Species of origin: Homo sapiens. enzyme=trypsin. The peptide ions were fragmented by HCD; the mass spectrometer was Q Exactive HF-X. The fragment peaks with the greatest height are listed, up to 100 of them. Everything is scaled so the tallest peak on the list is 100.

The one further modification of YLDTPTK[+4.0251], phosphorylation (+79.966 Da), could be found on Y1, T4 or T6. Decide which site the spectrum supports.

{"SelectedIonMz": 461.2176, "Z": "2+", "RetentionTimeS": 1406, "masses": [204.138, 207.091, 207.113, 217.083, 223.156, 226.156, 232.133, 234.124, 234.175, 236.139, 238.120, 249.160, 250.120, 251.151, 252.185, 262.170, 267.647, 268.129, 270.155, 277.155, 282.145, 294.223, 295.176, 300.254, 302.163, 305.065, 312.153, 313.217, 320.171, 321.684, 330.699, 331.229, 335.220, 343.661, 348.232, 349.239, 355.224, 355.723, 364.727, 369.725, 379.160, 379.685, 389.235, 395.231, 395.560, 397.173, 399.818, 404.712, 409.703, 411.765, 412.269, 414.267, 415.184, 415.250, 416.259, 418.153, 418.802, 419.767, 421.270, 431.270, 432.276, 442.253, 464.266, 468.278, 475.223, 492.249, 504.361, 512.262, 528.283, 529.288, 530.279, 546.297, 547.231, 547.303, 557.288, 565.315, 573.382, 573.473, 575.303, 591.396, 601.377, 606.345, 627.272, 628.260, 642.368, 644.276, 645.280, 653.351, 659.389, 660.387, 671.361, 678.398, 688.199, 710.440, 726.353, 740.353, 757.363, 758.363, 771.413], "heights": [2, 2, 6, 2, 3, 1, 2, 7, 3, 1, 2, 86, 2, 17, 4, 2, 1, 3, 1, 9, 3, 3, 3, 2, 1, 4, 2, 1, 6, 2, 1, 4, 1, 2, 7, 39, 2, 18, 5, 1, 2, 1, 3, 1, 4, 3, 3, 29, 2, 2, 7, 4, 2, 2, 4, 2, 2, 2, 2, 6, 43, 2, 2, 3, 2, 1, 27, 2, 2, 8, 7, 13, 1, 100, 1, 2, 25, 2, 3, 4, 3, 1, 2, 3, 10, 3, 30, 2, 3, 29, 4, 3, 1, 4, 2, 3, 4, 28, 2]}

Placement on T4 fits y(2) at 252.185 and y(3) at 349.239; placement on T6 does not. Fits T4, not Y1: b(2) at 277.155, y(5) at 645.280 and y(6) at 758.363. The modification is on T4: YLDT[+79.9663]PTK[+4.0251].

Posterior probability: 99%
Fragment assignments: 234.18 [y(2)-H2O], 249.16 [a(2)], 252.19 [y(2)], 277.16 [b(2)], 330.70 [y(6)-H3PO4++], 331.23 [y(3)-H2O], 349.24 [y(3)], 379.69 [y(6)++], 432.28 [y(4)-H3PO4], 475.22 [b(4)-H3PO4], 547.30 [y(5)-H3PO4], 627.27 [y(5)-H2O], 645.28 [y(5)], 660.39 [y(6)-H3PO4], 740.35 [y(6)-H2O], 758.36 [y(6)]